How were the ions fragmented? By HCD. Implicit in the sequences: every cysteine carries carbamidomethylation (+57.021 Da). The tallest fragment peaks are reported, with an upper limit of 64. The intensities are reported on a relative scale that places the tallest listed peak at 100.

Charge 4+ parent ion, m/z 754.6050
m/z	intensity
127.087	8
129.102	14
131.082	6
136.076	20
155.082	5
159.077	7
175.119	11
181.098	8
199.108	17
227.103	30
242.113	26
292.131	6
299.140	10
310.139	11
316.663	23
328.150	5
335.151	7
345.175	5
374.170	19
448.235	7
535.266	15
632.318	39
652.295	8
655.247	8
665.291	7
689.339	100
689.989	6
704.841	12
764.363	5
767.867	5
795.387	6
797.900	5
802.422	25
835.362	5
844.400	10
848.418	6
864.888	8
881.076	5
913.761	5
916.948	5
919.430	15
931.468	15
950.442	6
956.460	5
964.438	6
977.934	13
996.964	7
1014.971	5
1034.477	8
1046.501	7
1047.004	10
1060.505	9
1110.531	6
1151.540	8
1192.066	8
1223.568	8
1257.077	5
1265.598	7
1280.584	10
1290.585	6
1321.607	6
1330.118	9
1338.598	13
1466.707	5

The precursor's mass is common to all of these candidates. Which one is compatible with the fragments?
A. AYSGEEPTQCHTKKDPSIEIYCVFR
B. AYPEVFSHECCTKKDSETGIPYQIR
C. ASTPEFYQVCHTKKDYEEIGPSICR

Choice C, ASTPEFYQVCHTKKDYEEIGPSICR.

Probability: 99%
Fragment ions: 175.119 (y1) | 335.151 (y2) | 448.235 (y3) | 535.266 (y4) | 632.318 (y5) | 316.663 (y5²⁺) | 689.339 (y6) | 345.175 (y6²⁺) | 802.422 (y7) | 931.468 (y8) | 1060.505 (y9) | 1223.568 (y10) | 1338.598 (y11) | 1466.707 (y12) | 797.900 (y13²⁺) | 848.418 (y14²⁺) | 916.948 (y15²⁺) | 996.964 (y16²⁺) | 1046.501 (y17²⁺) | 1110.531 (y18²⁺) | 1192.066 (y19²⁺) | 1265.598 (y20²⁺) | 1330.118 (y21²⁺) | 919.430 (y22³⁺) | 159.077 (b2) | 1257.077 (y20-NH3²⁺) | 1321.607 (y21-NH3²⁺) | 242.113 (b3-H2O) | 131.082 (a2) | 127.087 (int(GP-CO)) | 155.082 (int(GP)) | 181.098 (int(TP-H2O)) | 199.108 (int(TP)) | 227.103 (int(PE)) | 292.131 (int(YQ)) | 310.139 (int(TPE-H2O)) | 328.150 (int(TPE)) | 374.170 (int(PEF)) | 665.291 (int(PEFYQ)) | 764.363 (int(PEFYQV)) | 136.076 (imm(Y)) | 1047.004 (y17²⁺ 13C)